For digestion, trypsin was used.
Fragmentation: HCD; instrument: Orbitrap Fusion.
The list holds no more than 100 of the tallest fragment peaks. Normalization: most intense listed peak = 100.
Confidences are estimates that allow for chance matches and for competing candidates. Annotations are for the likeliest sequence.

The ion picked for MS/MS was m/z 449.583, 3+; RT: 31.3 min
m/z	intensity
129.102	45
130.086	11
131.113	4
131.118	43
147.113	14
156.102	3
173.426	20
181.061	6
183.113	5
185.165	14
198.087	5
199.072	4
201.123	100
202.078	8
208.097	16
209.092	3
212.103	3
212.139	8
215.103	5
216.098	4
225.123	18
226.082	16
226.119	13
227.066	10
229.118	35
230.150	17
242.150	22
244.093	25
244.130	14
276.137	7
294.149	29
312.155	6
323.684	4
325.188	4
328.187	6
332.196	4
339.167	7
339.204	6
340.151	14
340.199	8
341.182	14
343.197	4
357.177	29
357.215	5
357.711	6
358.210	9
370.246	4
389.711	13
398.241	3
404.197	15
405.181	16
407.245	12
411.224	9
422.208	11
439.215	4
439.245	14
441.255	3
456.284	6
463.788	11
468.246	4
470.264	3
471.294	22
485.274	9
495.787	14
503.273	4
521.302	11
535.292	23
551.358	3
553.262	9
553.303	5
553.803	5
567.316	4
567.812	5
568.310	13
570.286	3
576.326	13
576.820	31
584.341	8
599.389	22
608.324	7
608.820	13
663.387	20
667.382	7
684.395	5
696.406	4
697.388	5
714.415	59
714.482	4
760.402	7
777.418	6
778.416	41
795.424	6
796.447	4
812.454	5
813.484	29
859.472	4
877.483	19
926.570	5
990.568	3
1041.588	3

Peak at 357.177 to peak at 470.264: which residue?
Taking the difference yields 113.087, in agreement with leucine or isoleucine (L/I), residue mass 113.084.

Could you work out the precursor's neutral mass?
Multiplying (m/z − 1.00728) by 3 gives a neutral mass of 1345.727 Da.

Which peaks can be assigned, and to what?
129.102 y(1)-18, 130.086 y(1)-17, 147.113 y(1), 225.123 b(2)-17, 230.150 y(2)-64, 242.150 b(2), 276.137 y(2)-18, 294.149 y(2), 323.684 y(5)-17^2, 328.187 int. DLV, 332.196 y(5)^2, 339.167 b(3)-18, 340.151 b(3)-17, 343.197 int. VDK, 357.177 b(3), 357.215 int. DKL, 357.711 y(6)-64^2, 358.210 y(3)-64, 370.246 int. KLQ, 389.711 y(6)^2, 404.197 y(3)-18, 405.181 y(3)-17, 407.245 y(7)-64^2, 422.208 y(3), 439.245 y(7)^2, 456.284 int. LVDK, 463.788 y(8)-64^2, 470.264 b(4), 471.294 y(4)-64, 485.274 int. DKLQ, 495.787 y(8)^2, 521.302 y(9)-64^2, 535.292 y(4), 553.303 y(9)^2, 553.803 y(9)^2+i, 599.389 y(5)-64, 608.324 y(10)-18^2, 608.820 y(10)-17^2, 663.387 y(5), 714.415 y(6)-64, 760.402 y(6)-18, 778.416 y(6), 795.424 b(7)-17, 812.454 b(7), 813.484 y(7)-64, 859.472 y(7)-18, 877.483 y(7), 926.570 y(8)-64, 990.568 y(8), 1041.588 y(9)-64

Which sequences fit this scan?
  LQDLVDKLQM[Oxidation]K (high, 99%)

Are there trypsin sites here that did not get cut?
1 skipped, after K7.